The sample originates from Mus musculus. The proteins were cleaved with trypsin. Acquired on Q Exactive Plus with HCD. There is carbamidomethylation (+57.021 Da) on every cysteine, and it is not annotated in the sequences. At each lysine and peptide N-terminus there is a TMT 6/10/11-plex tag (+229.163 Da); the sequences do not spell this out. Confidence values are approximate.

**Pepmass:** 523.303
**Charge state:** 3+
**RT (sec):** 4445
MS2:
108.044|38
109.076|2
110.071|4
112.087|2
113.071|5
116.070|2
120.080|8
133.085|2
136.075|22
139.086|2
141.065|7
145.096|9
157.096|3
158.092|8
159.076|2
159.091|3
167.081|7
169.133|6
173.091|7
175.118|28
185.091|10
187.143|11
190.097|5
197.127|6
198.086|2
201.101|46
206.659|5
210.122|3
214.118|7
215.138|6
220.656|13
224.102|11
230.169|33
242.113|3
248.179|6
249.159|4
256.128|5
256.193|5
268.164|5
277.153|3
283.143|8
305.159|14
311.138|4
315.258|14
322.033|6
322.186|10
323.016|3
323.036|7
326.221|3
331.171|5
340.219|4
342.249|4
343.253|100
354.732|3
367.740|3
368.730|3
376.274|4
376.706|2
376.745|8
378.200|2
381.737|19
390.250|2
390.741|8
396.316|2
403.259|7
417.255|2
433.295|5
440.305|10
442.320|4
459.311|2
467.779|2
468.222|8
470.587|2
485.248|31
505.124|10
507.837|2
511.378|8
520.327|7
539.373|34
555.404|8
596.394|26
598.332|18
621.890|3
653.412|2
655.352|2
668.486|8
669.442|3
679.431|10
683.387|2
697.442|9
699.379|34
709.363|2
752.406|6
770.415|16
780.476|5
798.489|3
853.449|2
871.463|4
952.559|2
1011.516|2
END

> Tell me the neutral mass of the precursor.
1566.887 Da = 3 × (m/z − 1.00728).

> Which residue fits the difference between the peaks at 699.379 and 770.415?
Observed difference: 71.036. Matching residue: alanine (A). Residue mass: 71.037.

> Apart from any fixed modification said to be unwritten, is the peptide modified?
No.

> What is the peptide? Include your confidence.
1. LPVGTTATLYFR: 99%

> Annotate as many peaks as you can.
112.087 [R-NH3 immonium] | 120.080 [F immonium] | 136.075 [Y immonium] | 141.065 [int. GT-H2O] | 145.096 [int. TA-CO] | 157.096 [int. VG] | 158.092 [y(1)-NH3] | 159.076 [int. GT] | 169.133 [int. PV-CO] | 173.091 [int. TA] | 175.118 [y(1)] | 187.143 [int. TL-CO] | 197.127 [int. PV] | 215.138 [int. TL] | 230.169 [tag ion] | 249.159 [int. LY-CO] | 277.153 [int. LY] | 283.143 [int. YF-CO] | 305.159 [y(2)-NH3] | 311.138 [int. YF] | 315.258 [a(1)] | 322.186 [y(2)] | 343.253 [b(1)] | 376.706 [y(6)-H2O++] | 378.200 [int. TLY] | 440.305 [b(2)] | 468.222 [y(3)-NH3] | 485.248 [y(3)] | 511.378 [a(3)] | 539.373 [b(3)] | 596.394 [b(4)] | 598.332 [y(4)] | 669.442 [a(5)] | 679.431 [b(5)-H2O] | 697.442 [b(5)] | 699.379 [y(5)] | 752.406 [y(6)-H2O] | 770.415 [y(6)] | 780.476 [b(6)-H2O] | 798.489 [b(6)] | 853.449 [y(7)-H2O] | 871.463 [y(7)] | 952.559 [b(8)-H2O] | 1011.516 [y(9)-H2O]